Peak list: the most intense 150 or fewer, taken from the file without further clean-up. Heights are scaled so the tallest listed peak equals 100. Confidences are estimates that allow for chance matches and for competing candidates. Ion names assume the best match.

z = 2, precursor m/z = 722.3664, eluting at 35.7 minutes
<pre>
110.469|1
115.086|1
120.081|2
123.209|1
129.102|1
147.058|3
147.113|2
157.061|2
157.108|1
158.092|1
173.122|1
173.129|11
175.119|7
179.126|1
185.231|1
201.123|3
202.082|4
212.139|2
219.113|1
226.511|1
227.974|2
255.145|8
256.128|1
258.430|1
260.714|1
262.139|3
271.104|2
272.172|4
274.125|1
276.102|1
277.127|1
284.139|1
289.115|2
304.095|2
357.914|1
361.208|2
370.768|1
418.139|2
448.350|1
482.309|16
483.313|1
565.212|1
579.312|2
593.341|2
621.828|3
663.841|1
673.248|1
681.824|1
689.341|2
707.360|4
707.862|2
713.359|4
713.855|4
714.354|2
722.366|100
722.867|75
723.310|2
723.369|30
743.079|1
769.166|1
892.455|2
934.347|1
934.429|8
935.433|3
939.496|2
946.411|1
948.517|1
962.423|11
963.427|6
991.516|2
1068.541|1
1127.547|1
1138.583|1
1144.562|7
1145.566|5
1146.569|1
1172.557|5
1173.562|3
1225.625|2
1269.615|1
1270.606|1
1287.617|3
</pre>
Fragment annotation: 722.366 is parent^2+ | 722.867 is parent^2+ isotope | 723.369 is parent^2+ 2nd isotope | 482.309 is y4 | 962.423 is b8 | 934.429 is a8 | 255.145 is y2-NH3 | 1144.562 is a10 | 175.119 is y1 | 963.427 is b8 isotope | 1172.557 is b10 | 1145.566 is a10 isotope | 202.082 is b2 | 272.172 is y2 | 713.359 is parent-H2O^2+ | 713.855 is parent-H2O^2+ isotope | 935.433 is a8 isotope | 1173.562 is b10 isotope | 621.828 is y10^2+ | 991.516 is y8-NH3 | 289.115 is b3 | 120.081 is immonium F | 271.104 is b3-H2O | 892.455 is y7-NH3 | 714.354 is parent-H2O^2+ 2nd isotope | 1225.625 is y10-NH3 | 1269.615 is b11 | 483.313 is y4 isotope | 1146.569 is a10 2nd isotope | 157.108 is y1-H2O | 158.092 is y1-NH3 | 1138.583 is y9-NH3
Top candidate: SNSFVYLEPLPR plus a sodium ion in place of a proton (+21.982 Da), site not determined
P(correct): 30%

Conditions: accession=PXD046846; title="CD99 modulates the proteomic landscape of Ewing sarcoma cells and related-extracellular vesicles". This sample is of Homo sapiens origin. Vesicles precipitated from 24 h conditioned medium (vesicle-depleted serum) with ExoQuick-TC, desalted, RIPA lysis, acetone precipitation, reduction/alkylation, trypsin digestion; C18 UHPLC, Q Exactive Plus, positive mode, data-dependent top 10 HCD, label-free MaxQuant quantification. Experimental condition: strain: TC-71; material: extracellular vesicles from cell culture medium; health: Ewing sarcoma; medium: IMDM with 10% vesicle-depleted fetal bovine serum; time: 24 h conditioning; extract: RIPA lysate, tryptic digest. Proteins were cut into peptides with trypsin.